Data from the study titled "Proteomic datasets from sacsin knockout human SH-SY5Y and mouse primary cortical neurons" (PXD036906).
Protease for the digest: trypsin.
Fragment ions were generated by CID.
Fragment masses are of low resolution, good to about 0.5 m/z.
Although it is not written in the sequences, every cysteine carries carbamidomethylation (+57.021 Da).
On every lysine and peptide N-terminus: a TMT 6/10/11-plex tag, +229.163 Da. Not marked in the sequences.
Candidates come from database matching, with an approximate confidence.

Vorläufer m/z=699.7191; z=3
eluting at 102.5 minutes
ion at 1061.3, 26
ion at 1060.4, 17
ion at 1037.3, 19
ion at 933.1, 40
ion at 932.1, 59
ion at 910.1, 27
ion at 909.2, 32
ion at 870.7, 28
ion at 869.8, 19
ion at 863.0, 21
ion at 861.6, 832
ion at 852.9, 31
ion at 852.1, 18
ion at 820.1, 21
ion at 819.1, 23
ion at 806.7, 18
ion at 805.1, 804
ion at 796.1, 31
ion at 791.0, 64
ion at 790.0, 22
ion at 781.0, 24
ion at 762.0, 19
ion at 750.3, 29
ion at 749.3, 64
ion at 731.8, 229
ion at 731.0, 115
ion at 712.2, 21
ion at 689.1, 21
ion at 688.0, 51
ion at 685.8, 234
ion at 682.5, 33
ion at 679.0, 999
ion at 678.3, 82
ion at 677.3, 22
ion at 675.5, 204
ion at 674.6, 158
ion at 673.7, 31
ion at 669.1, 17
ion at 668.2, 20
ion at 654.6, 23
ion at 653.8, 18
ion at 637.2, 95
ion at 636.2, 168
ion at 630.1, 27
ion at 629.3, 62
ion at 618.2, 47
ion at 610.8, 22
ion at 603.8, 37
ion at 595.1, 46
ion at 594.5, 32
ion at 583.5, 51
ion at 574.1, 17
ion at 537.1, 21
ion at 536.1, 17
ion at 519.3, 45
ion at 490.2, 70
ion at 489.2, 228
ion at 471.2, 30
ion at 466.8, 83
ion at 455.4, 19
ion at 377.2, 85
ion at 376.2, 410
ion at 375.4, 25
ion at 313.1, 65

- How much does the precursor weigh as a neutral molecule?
  2096.135 Da, found by subtracting 1.00728 from the m/z and multiplying the difference by 3.

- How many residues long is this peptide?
  Its length is 15 residues.

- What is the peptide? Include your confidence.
  SSEAASGIQQCLFLK
Assignment confidence: secure

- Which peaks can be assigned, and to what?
  861.6 -> b14 2+ | 805.1 -> b13 2+ | 376.2 -> y1 | 731.8 -> b12 2+ | 489.2 -> y2 | 636.2 -> y3 | 674.6 -> b11 2+ | 377.2 -> y1 isotope | 466.8 -> b8 2+ | 490.2 -> y2 isotope | 749.3 -> y4 | 471.2 -> y2-H2O | 750.3 -> y4 isotope | 1060.4 -> b9